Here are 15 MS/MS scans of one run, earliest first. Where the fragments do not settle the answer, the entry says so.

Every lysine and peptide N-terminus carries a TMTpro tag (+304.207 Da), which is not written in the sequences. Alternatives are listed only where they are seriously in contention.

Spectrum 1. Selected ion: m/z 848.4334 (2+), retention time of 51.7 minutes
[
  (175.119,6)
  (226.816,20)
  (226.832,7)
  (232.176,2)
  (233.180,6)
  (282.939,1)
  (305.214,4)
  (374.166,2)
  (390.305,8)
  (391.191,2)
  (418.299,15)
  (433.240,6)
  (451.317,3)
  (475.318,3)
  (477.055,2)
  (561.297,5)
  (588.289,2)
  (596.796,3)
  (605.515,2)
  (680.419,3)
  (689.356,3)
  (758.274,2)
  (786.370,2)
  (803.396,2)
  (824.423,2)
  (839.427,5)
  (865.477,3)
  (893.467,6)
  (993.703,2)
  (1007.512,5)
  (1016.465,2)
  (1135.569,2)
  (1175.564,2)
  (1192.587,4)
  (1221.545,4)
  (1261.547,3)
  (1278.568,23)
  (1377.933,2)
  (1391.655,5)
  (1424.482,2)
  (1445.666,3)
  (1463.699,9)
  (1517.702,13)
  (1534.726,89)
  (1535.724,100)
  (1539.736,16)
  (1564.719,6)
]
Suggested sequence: IGSD[Dehydrated]AYNQGLSER
Chance of being right: 50%
Not ruled out: IGS[Dehydrated]DAYNQGLSER - 40%
The peaks do not settle the modification site.
Precursor neutral mass: 1694.852 Da
What each peak is (first sequence): 175.119 y1 | 305.214 cleaved tag | 374.166 y3-NH3 | 390.305 a1 | 391.191 y3 | 418.299 b1 | 475.318 b2 | 561.297 y5 | 689.356 y6 | 786.370 y7-NH3 | 803.396 y7 | 839.427 precursor-H2O^2 | 865.477 a6 | 893.467 b6 | 1007.512 b7 | 1135.569 b8 | 1175.564 b9-NH3 | 1192.587 b9 | 1221.545 y11 | 1261.547 y12-NH3 | 1278.568 y12

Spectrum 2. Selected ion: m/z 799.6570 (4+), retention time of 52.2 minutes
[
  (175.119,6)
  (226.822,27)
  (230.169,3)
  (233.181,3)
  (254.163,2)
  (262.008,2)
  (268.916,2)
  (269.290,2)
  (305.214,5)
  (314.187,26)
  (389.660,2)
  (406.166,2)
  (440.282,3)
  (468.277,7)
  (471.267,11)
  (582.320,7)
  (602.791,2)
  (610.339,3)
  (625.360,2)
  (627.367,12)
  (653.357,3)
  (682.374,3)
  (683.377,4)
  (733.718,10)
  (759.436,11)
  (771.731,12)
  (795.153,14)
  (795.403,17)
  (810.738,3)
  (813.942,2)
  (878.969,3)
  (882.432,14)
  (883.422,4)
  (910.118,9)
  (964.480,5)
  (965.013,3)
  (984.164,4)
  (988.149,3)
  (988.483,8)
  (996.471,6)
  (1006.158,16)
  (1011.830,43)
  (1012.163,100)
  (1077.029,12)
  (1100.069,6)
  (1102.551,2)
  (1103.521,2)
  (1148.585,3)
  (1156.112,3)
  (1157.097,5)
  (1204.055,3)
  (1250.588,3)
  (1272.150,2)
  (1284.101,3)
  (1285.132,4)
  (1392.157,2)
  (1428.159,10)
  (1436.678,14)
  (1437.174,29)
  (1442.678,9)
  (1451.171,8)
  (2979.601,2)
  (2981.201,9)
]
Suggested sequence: YNANDNPTKQ[Deamidated]TAFSQYDRPQAR as its M+1 isotope
Chance of being right: 85%
Not ruled out: anything else - 15%
PTMs: deamidation on Q10; Formula: C126[13C]14H214N36[15N]4O45; Calculated monoisotopic mass: 3193.6038 Da; Cleavages seen: 9 of 21; Precursor neutral mass: 3194.599 Da (M+1 peak); Residues whose order the peaks leave open: N4-D5, P7-K9, Q10-D17, P19-A21
What each peak is: 175.119 y1 | 305.214 cleaved tag | 314.187 y5^2 | 440.282 a1 | 468.277 b1 | 471.267 y4 | 582.320 b2 | 610.339 y5-NH3 | 625.360 a3 | 627.367 y5 | 653.357 b3 | 733.718 y16^3 | 771.731 y17^3 | 795.153 precursor-NH3^4 | 795.403 precursor-NH3^4 13C | 813.942 b9^2 | 882.432 b5 | 996.471 b6 | 1100.069 y16^2 | 1103.521 y9-NH3 | 1148.585 y17-NH3^2 | 1157.097 y17^2 | 1250.588 y10-NH3

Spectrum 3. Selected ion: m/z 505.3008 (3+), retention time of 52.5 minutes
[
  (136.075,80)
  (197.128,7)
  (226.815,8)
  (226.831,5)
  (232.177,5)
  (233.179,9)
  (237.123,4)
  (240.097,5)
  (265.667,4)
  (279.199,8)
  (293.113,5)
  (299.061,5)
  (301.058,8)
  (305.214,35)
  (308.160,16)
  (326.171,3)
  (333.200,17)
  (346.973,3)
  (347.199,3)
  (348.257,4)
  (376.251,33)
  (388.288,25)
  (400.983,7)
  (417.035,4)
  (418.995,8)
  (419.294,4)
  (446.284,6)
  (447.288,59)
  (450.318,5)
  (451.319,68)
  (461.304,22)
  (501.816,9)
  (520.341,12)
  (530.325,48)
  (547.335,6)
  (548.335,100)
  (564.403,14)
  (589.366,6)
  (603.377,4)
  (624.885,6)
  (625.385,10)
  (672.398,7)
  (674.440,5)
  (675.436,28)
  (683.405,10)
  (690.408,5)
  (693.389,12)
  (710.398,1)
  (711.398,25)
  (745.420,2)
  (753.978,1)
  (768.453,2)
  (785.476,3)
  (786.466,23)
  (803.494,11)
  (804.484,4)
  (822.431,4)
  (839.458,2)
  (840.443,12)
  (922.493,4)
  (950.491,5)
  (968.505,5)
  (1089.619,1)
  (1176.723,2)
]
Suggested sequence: none found
Precursor neutral mass: 1512.881 Da

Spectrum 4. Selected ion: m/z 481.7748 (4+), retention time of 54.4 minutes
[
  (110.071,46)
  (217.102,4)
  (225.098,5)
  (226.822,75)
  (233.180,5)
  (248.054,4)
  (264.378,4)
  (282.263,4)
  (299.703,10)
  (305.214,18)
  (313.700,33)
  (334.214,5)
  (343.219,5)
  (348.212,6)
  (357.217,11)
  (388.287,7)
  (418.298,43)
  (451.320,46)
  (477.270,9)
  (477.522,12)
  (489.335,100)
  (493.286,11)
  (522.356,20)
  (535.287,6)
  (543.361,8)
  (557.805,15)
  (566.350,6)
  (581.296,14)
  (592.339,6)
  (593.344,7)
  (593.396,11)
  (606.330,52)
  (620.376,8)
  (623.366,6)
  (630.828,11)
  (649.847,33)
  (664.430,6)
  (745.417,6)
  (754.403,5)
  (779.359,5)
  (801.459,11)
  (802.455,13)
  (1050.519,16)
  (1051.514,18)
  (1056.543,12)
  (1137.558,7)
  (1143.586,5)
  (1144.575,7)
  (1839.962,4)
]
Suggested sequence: LAHSPEEAVAAAK, carrying a sodium ion in place of a proton (+21.982 Da) at an undetermined site
Chance of being right: 90%
From protein: Succinate--CoA ligase [ADP-forming] subunit beta (sucC, Q6MGW1); Residues: 24-36; Precursor neutral mass: 1923.070 Da
What each peak is: 110.071 Imm-H | 225.098 internal-HS | 305.214 cleaved tag | 313.700 b3^2 | 348.212 b4-H2O^2 | 357.217 b4^2 | 418.298 b1 | 451.320 y1 | 477.270 precursor-H2O^4 | 477.522 precursor-NH3^4 | 489.335 b2 | 493.286 y7^2 | 522.356 y2 | 557.805 y8^2 | 581.296 b8^2 | 593.396 y3 | 606.330 y9^2 | 630.828 b9^2 | 649.847 y10^2 | 664.430 y4

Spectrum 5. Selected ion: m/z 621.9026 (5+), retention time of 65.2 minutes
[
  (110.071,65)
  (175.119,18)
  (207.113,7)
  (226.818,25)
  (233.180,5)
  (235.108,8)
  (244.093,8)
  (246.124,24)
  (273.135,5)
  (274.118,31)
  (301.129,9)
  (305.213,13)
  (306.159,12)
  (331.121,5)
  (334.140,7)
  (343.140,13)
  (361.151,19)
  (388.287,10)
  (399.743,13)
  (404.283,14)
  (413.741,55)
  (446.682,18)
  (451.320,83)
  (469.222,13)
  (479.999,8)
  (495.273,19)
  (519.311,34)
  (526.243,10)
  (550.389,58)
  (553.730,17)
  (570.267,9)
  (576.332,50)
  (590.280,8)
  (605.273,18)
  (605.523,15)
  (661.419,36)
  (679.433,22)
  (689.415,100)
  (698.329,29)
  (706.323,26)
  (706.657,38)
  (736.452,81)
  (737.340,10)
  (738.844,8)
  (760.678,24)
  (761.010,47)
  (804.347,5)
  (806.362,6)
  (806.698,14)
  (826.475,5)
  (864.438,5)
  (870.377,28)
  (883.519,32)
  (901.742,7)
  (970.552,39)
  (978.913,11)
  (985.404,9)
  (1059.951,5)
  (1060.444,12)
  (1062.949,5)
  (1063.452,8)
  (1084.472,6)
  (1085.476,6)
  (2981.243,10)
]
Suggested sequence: VDGLHYFSDNKDVDGDQTYMR and a sodium ion in place of a proton (+21.982 Da), position not fixed by the fragments
Chance of being right: 90%
Precursor neutral mass: 3104.477 Da
What each peak is: 110.071 Imm-H | 175.119 y1 | 305.213 cleaved tag | 306.159 y2 | 404.283 b1 | 413.741 b5^2 | 469.222 y3 | 495.273 b6^2 | 519.311 b2 | 570.267 y4 | 576.332 b3 | 661.419 a4 | 689.415 b4 | 698.329 y5 | 706.323 y15^3 | 706.657 y15^3 13C | 760.678 y16^3 | 761.010 y16^3 13C | 806.362 y17^3 | 806.698 y17^3 13C | 826.475 b5 | 870.377 y7 | 985.404 y8 | 1084.472 y9 | 1085.476 y9 13C

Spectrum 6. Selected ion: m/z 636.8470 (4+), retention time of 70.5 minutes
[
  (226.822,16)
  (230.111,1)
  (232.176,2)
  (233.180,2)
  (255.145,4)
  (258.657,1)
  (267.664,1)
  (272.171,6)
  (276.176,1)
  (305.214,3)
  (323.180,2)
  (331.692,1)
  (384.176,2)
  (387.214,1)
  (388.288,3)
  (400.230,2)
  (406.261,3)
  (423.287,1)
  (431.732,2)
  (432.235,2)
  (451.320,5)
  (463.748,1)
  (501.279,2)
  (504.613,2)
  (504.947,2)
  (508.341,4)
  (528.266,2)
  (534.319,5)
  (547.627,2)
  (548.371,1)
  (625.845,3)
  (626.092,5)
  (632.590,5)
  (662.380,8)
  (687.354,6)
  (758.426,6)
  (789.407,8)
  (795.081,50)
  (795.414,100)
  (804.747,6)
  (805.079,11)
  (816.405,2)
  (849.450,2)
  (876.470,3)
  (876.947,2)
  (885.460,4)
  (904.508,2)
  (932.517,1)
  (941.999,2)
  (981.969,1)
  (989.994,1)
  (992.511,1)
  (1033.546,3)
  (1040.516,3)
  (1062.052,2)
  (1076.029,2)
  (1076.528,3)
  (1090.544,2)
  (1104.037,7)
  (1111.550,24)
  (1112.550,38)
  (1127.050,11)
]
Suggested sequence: none found
Precursor neutral mass: 2543.359 Da

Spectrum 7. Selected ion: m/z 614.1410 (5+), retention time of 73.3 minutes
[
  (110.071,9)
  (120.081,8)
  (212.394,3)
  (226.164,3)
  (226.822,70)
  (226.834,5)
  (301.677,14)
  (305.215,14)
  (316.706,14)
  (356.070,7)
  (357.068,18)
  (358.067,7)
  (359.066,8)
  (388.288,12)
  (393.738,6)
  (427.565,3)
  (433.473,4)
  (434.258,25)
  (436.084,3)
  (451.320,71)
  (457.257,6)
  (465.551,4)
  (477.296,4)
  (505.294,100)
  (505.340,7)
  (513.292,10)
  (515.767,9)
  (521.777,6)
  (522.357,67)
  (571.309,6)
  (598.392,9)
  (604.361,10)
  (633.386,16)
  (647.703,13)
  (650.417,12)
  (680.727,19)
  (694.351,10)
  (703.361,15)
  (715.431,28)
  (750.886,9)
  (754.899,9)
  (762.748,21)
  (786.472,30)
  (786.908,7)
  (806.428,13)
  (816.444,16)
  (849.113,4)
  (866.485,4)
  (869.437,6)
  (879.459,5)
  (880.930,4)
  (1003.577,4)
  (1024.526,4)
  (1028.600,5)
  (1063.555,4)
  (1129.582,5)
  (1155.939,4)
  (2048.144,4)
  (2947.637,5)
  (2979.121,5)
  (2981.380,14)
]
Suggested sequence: EAPLAIELDHDKVMN[Deamidated]MQAK
Chance of being right: 85%
Not ruled out: anything else - 15%
PTMs: deamidation on N15; Formula: C116[13C]21H227N27[15N]6O40S2; Calculated monoisotopic mass: 3065.6711 Da; Cleavages seen: 12 of 18; Precursor neutral mass: 3065.669 Da; Residues whose order the peaks leave open: P3-L4, I6-E7, L8-D11, M14-N15
What each peak is: 110.071 Imm-H | 226.164 y1^2 | 305.215 cleaved tag | 434.258 b1 | 451.320 y1 | 477.296 a2 | 505.294 b2 | 522.357 y2 | 633.386 y3-NH3 | 647.703 b12^3 | 650.417 y3 | 680.727 b13^3 | 715.431 b4 | 754.899 b11^2 | 762.748 b15^3 | 786.472 b5 | 806.428 b16^3 | 849.113 b17^3 | 879.459 y5-NH3 | 1028.600 b7

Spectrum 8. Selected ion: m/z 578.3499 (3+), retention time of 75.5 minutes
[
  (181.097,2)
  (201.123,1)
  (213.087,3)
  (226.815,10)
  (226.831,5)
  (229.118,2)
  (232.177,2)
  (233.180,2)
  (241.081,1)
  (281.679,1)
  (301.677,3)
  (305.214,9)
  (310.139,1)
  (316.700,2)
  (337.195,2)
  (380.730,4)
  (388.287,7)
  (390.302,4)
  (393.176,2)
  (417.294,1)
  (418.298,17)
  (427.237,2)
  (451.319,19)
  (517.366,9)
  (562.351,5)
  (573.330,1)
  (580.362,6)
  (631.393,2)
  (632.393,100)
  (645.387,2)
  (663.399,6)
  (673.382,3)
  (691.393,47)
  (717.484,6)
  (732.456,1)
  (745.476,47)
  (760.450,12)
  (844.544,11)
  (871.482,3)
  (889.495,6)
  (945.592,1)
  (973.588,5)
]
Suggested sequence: LVDIVEPT[Dehydrated]EK
Chance of being right: 85%
Not ruled out: LVDIVEPTE[Dehydrated]K - 5%
The peaks do not settle the modification site.
PTMs: dehydration on T8; Formula: C67[13C]14H135N13[15N]4O23; Calculated monoisotopic mass: 1732.0268 Da; Cleavages seen: 9 of 9; Precursor neutral mass: 1732.028 Da; Residues whose order the peaks leave open: none
What each peak is (first sequence): 181.097 internal-PT[Dehydrated] | 201.123 internal-DI-CO | 213.087 internal-T[Dehydrated]E | 229.118 internal-DI | 281.679 y2-H2O^2 | 305.214 cleaved tag | 310.139 internal-EPT[Dehydrated] | 380.730 y4^2 | 390.302 a1 | 418.298 b1 | 451.319 y1 | 517.366 b2 | 562.351 y2-H2O | 580.362 y2 | 632.393 b3 | 645.387 y3-H2O | 663.399 y3 | 717.484 a4 | 745.476 b4 | 760.450 y4 | 844.544 b5 | 871.482 y5-H2O | 889.495 y5 | 945.592 a6 | 973.588 b6

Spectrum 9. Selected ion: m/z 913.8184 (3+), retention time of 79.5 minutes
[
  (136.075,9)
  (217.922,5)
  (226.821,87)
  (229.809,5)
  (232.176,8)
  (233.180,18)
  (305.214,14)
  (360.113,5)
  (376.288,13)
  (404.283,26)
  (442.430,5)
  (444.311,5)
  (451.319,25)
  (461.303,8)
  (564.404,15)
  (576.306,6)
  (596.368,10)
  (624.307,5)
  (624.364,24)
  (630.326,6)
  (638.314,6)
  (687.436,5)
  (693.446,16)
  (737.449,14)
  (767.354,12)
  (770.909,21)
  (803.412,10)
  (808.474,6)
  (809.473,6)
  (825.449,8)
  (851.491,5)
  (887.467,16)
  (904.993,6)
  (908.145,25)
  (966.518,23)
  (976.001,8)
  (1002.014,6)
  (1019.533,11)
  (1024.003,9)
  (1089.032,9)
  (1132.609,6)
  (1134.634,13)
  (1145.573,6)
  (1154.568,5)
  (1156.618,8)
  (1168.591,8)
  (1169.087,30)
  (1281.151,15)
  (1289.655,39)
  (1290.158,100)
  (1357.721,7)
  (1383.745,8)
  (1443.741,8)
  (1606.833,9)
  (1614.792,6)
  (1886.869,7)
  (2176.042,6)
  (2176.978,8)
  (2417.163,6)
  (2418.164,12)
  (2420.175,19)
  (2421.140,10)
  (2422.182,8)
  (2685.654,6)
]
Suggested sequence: VGYINDQYVLNPTQDELK with a sodium ion in place of a proton (+21.982 Da); the site is not settled
Chance of being right: 90%
Precursor neutral mass: 2738.433 Da
What each peak is: 136.075 Imm-Y | 305.214 cleaved tag | 376.288 a1 | 404.283 b1 | 451.319 y1 | 461.303 b2 | 564.404 y2 | 596.368 a3 | 624.364 b3 | 693.446 y3 | 737.449 b4 | 851.491 b5 | 887.467 y12^2 | 908.145 precursor-NH3^3 | 966.518 b6 | 1002.014 y14^2 | 1156.618 y7 | 1168.591 y17^2 | 1383.745 y9 | 2176.042 b16

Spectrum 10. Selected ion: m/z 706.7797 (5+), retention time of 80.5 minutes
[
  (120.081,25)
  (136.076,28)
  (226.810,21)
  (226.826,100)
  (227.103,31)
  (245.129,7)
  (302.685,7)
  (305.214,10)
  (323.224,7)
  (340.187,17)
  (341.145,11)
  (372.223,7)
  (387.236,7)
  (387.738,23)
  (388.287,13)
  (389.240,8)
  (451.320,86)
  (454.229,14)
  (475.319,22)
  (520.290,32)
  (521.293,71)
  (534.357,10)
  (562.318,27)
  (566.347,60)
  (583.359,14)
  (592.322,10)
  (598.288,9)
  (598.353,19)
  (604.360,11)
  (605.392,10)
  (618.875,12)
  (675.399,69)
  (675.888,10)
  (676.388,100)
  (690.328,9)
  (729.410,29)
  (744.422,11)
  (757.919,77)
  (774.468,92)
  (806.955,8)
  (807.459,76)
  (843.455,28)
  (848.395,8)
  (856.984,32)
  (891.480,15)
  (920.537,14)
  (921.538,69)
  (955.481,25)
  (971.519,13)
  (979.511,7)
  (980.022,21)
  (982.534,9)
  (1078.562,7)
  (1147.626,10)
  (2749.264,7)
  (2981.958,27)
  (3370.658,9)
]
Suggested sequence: AVEEKADYVVFN[Deamidated]GSVGSLVGDNAM[Oxidation]K as its M+1 isotope
Chance of being right: 90%
PTMs: deamidation on N12 and oxidation on M24; Formula: C137[13C]21H253N31[15N]6O50S; Calculated monoisotopic mass: 3527.8639 Da; Cleavages seen: 11 of 24; From protein: Copper-containing nitrite reductase (Bd2608, Q6MK08); Residues: 208-232; Precursor neutral mass: 3528.862 Da (M+1 peak); Residues whose order the peaks leave open: A1-V2, E4-K5, F11-V19, G20-A23
What each peak is: 120.081 Imm-F | 136.076 Imm-Y | 305.214 cleaved tag | 451.320 y1 | 475.319 b2 | 534.357 y2-CH4SO | 583.359 b5^2 | 598.353 y2 | 604.360 b3 | 605.392 y3-CH4SO | 618.875 b6^2 | 676.388 b7^2 | 757.919 b8^2 | 807.459 b9^2 | 856.984 b10^2 | 891.480 y6-CH4SO | 955.481 y6 | 979.511 b12-NH3^2 | 980.022 b12-NH3^2 13C

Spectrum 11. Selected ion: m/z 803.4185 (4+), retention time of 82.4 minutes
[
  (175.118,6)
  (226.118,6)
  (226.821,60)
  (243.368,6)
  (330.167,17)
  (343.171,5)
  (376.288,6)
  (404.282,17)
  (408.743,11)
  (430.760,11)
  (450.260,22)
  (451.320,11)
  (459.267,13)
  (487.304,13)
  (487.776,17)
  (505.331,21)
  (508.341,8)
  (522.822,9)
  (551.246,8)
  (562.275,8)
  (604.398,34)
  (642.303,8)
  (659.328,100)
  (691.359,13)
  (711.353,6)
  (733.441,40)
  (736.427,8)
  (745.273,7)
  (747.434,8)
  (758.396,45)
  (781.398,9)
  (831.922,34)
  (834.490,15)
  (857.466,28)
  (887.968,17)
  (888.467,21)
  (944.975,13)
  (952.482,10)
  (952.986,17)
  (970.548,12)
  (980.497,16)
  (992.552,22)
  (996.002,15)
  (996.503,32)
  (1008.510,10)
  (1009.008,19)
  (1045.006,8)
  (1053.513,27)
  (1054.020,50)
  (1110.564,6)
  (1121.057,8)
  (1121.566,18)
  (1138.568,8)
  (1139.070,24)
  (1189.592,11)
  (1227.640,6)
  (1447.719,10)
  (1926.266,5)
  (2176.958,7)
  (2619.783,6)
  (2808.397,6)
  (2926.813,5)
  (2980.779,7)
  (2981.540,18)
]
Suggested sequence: VTVETTGIDSEITSQAGPQLVVPAMNAR with a sodium ion in place of a proton (+21.982 Da) (unlocalised)
Chance of being right: 90%
Precursor neutral mass: 3209.645 Da
What each peak is: 175.118 y1 | 226.118 internal-PQ | 330.167 y6^2 | 343.171 y3-NH3 | 376.288 a1 | 404.282 b1 | 505.331 b2 | 562.275 y5 | 604.398 b3 | 642.303 y6-NH3 | 659.328 y6 | 733.441 b4 | 758.396 y7 | 834.490 b5 | 857.466 y8 | 952.482 y18^2 | 952.986 y18^2 13C | 970.548 y9 | 992.552 b7 | 996.002 y19^2 | 996.503 y19^2 13C | 1045.006 y20-NH3^2 | 1053.513 y20^2 | 1054.020 y20^2 13C | 1138.568 y22^2

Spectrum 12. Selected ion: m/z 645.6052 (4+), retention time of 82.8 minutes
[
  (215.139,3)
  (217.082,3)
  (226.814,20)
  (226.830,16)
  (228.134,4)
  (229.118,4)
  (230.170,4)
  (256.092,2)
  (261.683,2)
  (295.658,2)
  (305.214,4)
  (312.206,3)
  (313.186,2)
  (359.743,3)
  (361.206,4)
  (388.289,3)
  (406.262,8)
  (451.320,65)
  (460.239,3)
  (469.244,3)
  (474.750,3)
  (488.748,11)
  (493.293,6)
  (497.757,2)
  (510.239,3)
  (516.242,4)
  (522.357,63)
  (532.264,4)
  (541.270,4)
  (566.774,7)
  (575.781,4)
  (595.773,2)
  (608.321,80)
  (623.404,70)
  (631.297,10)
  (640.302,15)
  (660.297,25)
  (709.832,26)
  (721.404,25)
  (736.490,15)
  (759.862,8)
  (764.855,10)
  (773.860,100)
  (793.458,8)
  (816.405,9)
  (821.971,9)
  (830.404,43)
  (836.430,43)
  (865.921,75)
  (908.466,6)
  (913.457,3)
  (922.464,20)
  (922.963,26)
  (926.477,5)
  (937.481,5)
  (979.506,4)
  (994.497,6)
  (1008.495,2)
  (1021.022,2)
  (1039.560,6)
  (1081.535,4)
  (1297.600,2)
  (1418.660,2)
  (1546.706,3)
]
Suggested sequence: TSDLDTGSSEVQIALLTAK with a sodium ion in place of a proton (+21.982 Da); the site is not settled
Chance of being right: 90%
From protein: Small ribosomal subunit protein uS15 (rpsO, Q6MMS3); Residues: 17-35; Precursor neutral mass: 2578.392 Da
What each peak is: 215.139 internal-LT | 217.082 internal-DT | 228.134 internal-VQ | 229.118 internal-DL | 261.683 y2^2 | 305.214 cleaved tag | 312.206 y3^2 | 313.186 internal-QIA | 359.743 y4-H2O^2 | 406.262 b1 | 451.320 y1 | 493.293 b2 | 522.357 y2 | 608.321 b3 | 623.404 y3 | 721.404 b4 | 736.490 y4 | 793.458 y12^2 | 821.971 y13^2 | 836.430 b5 | 937.481 b6 | 994.497 b7 | 1081.535 b8 | 1418.660 b11 | 1546.706 b12

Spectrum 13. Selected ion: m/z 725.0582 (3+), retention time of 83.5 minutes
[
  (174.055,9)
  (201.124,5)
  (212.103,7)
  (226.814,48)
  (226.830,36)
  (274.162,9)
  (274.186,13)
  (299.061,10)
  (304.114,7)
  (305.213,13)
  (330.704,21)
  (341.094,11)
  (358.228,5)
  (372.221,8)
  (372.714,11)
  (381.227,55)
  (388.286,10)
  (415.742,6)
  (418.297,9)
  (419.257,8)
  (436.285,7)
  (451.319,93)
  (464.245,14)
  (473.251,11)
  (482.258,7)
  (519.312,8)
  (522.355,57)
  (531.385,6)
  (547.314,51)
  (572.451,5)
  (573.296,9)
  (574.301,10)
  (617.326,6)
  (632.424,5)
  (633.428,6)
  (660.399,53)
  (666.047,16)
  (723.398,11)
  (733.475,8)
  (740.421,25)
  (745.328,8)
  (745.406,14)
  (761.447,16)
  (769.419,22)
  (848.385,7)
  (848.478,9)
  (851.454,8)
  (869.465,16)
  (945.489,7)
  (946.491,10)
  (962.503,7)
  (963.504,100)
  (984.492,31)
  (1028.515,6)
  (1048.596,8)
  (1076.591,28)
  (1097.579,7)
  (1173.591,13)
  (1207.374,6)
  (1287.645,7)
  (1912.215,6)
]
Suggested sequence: NQLTSDLLDEW[Dioxidation]AK
Chance of being right: 90%
PTMs: dioxidation on W11; Formula: C83[13C]14H155N19[15N]4O32; Calculated monoisotopic mass: 2172.1560 Da; Cleavages seen: 12 of 12; Precursor neutral mass: 2172.153 Da; Residues whose order the peaks leave open: none
What each peak is: 304.114 internal-TSD | 305.213 cleaved tag | 419.257 b1 | 451.319 y1 | 522.355 y2 | 547.314 b2 | 660.399 b3 | 723.398 y3-NH3 | 740.421 y3 | 761.447 b4 | 848.478 b5 | 851.454 y4-H2O | 869.465 y4 | 945.489 b6-H2O | 963.504 b6 | 984.492 y5 | 1048.596 a7 | 1076.591 b7 | 1097.579 y6

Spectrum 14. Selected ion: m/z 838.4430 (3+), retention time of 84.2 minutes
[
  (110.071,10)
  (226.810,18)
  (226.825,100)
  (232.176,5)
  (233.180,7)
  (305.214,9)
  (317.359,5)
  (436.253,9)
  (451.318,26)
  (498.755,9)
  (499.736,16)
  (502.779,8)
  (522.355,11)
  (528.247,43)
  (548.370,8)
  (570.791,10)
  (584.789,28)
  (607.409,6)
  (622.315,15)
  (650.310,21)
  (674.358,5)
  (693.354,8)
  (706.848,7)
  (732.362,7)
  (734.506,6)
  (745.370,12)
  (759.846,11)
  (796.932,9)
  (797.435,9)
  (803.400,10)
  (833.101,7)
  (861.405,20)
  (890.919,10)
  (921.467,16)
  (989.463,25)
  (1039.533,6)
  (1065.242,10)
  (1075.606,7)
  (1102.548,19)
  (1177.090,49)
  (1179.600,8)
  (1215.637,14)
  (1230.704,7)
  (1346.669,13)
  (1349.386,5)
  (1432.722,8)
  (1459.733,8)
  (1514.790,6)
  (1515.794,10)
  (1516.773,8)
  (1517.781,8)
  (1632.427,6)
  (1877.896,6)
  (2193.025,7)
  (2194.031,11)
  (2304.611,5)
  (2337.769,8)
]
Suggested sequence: MADAIDAYQPDYVVLAK + a sodium ion in place of a proton (+21.982 Da) (site open)
Chance of being right: 40%
Not ruled out: anything else - 60%
Precursor neutral mass: 2512.307 Da
What each peak is: 305.214 cleaved tag | 436.253 b1 | 451.318 y1 | 522.355 y2 | 622.315 b3 | 693.354 b4 | 734.506 y4 | 796.932 y11^2 | 797.435 y11^2 13C | 921.467 b6 | 1039.533 y16^2 | 1230.704 y8

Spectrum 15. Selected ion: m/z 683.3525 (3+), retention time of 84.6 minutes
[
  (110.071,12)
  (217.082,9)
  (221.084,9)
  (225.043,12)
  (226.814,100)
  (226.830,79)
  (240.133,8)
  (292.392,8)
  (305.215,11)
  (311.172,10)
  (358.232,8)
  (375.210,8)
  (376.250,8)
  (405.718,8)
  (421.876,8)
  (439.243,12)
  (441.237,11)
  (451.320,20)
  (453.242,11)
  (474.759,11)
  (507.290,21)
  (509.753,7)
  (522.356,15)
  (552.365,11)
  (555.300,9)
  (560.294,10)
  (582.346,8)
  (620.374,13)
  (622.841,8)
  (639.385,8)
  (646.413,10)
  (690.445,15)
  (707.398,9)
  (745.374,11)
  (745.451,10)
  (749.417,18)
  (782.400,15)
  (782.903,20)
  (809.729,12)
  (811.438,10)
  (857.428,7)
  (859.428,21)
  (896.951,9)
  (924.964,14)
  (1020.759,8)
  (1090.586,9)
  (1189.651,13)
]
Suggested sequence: AMIEAGAAAVHFEDQLA
Chance of being right: 90%
PTMs: only the fixed ones; Formula: C84[13C]7H143N21[15N]2O28S; Calculated monoisotopic mass: 2047.0369 Da; Cleavages seen: 7 of 16; Precursor neutral mass: 2047.036 Da; Residues whose order the peaks leave open: A5-A9, H11-D14, Q15-A17
What each peak is: 110.071 Imm-H | 305.215 cleaved tag | 376.250 b1 | 507.290 b2 | 620.374 b3 | 749.417 b4 | 859.428 b14^2 | 1090.586 b9 | 1189.651 b10

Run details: The sample was digested using trypsin. MS/MS acquired on Orbitrap Fusion Lumos.